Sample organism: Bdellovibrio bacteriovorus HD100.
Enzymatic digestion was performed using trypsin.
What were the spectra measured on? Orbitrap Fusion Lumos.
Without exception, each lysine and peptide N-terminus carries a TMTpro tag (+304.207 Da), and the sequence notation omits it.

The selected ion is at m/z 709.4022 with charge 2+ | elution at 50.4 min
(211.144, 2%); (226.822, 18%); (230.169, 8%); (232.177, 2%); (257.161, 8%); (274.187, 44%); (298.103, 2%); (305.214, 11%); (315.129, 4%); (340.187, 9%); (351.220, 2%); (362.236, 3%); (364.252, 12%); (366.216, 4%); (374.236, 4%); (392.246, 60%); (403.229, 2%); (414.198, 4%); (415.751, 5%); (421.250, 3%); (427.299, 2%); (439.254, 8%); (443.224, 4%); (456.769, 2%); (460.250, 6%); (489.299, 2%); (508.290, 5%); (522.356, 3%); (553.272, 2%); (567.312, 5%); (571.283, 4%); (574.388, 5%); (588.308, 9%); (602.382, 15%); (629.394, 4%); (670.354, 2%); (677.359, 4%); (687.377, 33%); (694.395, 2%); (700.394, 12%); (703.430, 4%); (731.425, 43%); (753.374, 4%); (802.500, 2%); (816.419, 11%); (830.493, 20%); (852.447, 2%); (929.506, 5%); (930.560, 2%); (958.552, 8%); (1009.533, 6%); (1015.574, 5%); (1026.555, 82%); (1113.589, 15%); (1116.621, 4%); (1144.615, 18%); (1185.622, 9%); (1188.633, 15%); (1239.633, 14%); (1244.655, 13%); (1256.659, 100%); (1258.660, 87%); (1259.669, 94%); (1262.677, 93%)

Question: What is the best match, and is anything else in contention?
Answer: SPIEVQGEVR
P(correct): 99%

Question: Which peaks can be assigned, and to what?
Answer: {"211.144": "internal-PI", "257.161": "y2-NH3", "274.187": "y2", "305.214": "whole tag", "315.129": "internal-QGE", "340.187": "internal-PIE", "364.252": "a1", "392.246": "b1", "403.229": "y3", "414.198": "internal-EVQG", "439.254": "internal-PIEV", "443.224": "y4-NH3", "460.250": "y4", "489.299": "b2", "567.312": "internal-PIEVQ", "571.283": "y5-NH3", "574.388": "a3", "588.308": "y5", "602.382": "b3", "670.354": "y6-NH3", "687.377": "y6", "700.394": "precursor-H2O^2", "703.430": "a4", "731.425": "b4", "802.500": "a5", "816.419": "y7", "830.493": "b5", "929.506": "y8", "930.560": "a6", "958.552": "b6", "1009.533": "y9-NH3", "1015.574": "b7", "1026.555": "y9", "1116.621": "a8", "1144.615": "b8"}